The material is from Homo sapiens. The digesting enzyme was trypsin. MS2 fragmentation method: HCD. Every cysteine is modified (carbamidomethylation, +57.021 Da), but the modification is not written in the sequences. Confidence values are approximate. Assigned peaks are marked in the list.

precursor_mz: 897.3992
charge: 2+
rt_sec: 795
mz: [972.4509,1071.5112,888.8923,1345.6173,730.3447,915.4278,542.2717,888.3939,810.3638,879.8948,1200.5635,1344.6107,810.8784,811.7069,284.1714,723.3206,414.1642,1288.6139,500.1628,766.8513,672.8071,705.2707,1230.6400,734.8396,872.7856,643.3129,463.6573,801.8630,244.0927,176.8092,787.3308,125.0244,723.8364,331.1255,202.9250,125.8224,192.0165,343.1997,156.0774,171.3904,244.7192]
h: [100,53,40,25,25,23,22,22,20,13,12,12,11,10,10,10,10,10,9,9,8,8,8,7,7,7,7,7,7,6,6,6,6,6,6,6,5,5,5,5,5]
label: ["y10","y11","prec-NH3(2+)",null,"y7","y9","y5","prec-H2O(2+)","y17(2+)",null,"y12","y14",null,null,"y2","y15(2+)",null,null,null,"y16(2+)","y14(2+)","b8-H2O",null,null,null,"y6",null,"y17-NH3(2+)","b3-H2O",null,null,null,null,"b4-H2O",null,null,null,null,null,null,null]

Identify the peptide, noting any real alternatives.
SSSSTGSEVGGQSTGSNHK (prob. 99%)